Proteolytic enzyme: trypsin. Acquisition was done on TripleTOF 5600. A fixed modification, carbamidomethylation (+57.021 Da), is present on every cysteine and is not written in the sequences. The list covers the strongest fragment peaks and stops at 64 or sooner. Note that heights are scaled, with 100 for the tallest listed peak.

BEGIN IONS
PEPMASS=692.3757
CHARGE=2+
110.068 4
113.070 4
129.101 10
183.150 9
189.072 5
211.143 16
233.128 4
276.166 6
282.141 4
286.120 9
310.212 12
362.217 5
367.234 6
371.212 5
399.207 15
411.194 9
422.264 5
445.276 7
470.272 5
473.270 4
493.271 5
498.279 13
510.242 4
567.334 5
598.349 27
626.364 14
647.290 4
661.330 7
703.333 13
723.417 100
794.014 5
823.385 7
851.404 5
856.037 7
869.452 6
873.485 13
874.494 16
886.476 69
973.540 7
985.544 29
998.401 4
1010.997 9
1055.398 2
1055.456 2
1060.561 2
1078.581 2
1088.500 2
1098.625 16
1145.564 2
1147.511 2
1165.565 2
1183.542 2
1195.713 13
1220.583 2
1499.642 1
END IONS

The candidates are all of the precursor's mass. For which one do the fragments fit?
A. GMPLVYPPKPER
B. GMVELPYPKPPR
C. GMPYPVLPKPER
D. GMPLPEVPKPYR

GMPLVYPPKPER, listed as A. In terms of matched b and y ions, the counts are 13 for A, 2 for B, 5 for C and 7 for D.

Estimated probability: 0.99
Annotation:
723.417 y6
886.476 y7
985.544 y8
598.349 y10++
1098.625 y9
211.143 internal PL
399.207 b4
626.364 y5
498.279 b5
310.212 internal PLV
183.150 internal PL-CO
286.120 b3
661.330 b6
869.452 y7-NH3
189.072 b2
362.217 y6++
371.212 a4
493.271 y8++